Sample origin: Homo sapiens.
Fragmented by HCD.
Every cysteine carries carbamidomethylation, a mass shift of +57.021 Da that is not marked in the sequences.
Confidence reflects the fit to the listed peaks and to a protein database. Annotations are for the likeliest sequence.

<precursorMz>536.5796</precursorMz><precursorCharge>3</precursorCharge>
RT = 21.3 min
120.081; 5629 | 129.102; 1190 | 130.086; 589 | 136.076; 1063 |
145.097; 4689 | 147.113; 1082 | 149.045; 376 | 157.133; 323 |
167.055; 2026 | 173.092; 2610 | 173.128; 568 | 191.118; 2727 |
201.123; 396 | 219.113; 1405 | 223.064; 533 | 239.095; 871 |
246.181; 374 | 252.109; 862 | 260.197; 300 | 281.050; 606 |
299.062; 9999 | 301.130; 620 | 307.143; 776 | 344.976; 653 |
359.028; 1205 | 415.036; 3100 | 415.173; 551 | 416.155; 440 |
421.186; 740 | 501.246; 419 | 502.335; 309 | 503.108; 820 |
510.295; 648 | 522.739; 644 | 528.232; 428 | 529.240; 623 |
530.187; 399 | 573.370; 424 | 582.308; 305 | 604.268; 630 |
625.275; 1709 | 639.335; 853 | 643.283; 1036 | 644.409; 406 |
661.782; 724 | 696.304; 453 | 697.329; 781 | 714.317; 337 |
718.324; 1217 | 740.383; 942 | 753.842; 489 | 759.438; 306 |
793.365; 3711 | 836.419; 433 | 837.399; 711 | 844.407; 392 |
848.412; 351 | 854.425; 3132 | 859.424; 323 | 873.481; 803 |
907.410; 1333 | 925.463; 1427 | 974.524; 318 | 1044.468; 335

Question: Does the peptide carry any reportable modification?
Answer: Nope.

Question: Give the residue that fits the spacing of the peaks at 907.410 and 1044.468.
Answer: The match is histidine (H): gap 137.058, residue mass 137.059.

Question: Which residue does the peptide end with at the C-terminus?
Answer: Lysine (K)

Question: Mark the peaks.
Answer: y1 (147.113), y2 (307.143), y3 (421.186), y5 (625.275), y7 (793.365), y8 (907.410), y9 (1044.468), y9++ (522.739), y10++ (604.268), y11++ (661.782), y12++ (718.324), y13++ (753.842), b2 (173.092), y1-H2O (129.102), y1-NH3 (130.086), a2 (145.097), int. YHN (415.173), int. DYH (416.155), int. LDYH (529.240), Imm-F (120.081), Imm-Y (136.076)

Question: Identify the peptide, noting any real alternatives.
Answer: TALDYHNPAGFNCK - firm, 99%
Probable co-eluting peptide: VTNDAATILR (2+, m/z 537.30): b2 (201.123), y4 (502.335), y5 (573.370), y6 (644.409), y7 (759.438), y8 (873.481), y9 (974.524)